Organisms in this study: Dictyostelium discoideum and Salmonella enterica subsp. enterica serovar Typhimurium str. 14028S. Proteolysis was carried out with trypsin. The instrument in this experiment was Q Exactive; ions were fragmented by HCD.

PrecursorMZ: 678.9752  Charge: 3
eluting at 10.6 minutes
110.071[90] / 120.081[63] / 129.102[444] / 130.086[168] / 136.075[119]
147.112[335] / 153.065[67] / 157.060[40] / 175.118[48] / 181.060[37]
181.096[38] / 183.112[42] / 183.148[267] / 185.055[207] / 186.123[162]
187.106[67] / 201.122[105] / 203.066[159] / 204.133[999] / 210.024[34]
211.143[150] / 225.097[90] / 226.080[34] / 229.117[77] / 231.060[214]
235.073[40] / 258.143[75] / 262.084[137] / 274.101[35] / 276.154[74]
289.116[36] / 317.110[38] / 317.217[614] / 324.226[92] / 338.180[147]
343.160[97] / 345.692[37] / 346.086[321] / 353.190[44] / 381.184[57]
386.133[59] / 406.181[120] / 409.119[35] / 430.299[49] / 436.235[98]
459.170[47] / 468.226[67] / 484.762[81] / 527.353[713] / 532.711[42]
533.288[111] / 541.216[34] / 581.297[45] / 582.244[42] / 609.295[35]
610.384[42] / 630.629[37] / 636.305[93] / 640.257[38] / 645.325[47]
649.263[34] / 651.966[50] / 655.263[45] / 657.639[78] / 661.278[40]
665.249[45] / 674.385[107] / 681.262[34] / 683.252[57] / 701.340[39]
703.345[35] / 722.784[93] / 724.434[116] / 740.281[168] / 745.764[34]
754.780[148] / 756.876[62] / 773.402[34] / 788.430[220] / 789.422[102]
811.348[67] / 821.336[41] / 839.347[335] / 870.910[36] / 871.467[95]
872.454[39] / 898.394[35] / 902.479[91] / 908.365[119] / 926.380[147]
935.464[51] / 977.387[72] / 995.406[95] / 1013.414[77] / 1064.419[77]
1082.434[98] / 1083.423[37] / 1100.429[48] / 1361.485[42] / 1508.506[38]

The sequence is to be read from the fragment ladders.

Precursor m/z 678.9752 at 3+ works out to 2033.904 Da neutral mass.

y series read C-terminus first; origin at water plus a proton (19.018):
y1 147.112: +128.094 = K
y2 204.133: +57.021 = G
y3 317.217: +113.084 = L/I
y4 430.299: +113.082 = L/I
y5 527.353: +97.054 = P
y6 674.385: +147.032 = M(+15.99)
y7 788.430: +114.045 = N
y8 935.464: +147.034 = M(+15.99)
Step from the final y ion to the whole peptide (MH+): 1099.45 = a gap (residues unknown)

For the b series, read from the N-terminus and start from a proton (1.007):
b2 231.060: +230.053 = possibly D + D
b3 346.086: +115.026 = D
b4 459.170: +113.084 = L/I
b(n) 740.281: +281.111 = a gap (residues unknown)
b(n) 839.347: +99.066 = V
b(n) 926.380: +87.033 = S
b(n) 1013.414: +87.034 = S

Given the precursor mass, the b ion at 1013.414 and the y ion at 935.464 break bonds that are 87.04 apart: S

Sequence with mass gaps: [230.053 Da]DL[281.111 Da]VSSSM(+15.99)NM(+15.99)PLLGK. Mass does not tell L from I, so L stands for either.

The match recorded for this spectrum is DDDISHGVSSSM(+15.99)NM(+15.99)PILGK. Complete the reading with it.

230.053 = DD (calculated 230.054)
281.111 = SHG (calculated 281.112)
Whole peptide: calculated 2033.903 Da, measured 2033.904.

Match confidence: 99%
Peaks accounted for: 204.133 (y2) | 527.353 (y5) | 317.217 (y3) | 129.102 (y1-H2O) | 147.112 (y1) | 839.347 (b8) | 346.086 (b3) | 183.148 (PI-CO internal) | 788.430 (y7) | 231.060 (b2) | 130.086 (y1-NH3) | 740.281 (b7) | 186.123 (y2-H2O) | 203.066 (a2) | 211.143 (PI internal) | 754.780 (b14 2+) | 926.380 (b9) | 338.180 (ISH internal) | 262.084 (M(+15.99)N internal) | 908.365 (b9-H2O) | 724.434 (y7-CH4SO) | 674.385 (y6) | 201.122 (IS internal) | 1082.434 (b11-H2O) | 871.467 (y8-CH4SO) | 995.406 (b10-H2O) | 324.226 (PIL internal) | 110.071 (immonium H) | 225.097 (SH internal) | 657.639 (p-CH4SO 3+) | 229.117 (DI internal) | 1013.414 (b10) | 811.348 (a8) | 187.106 (y2-NH3) | 381.184 (SHGV internal) | 935.464 (y8) | 430.299 (y4) | 459.170 (b4) | 665.249 (b6-H2O) | 183.112 (IS-H2O internal) | 821.336 (b8-H2O) | 235.073 (SM(+15.99) internal) | 409.119 (M(+15.99)NM(+15.99) internal) | 681.262 (b13 2+)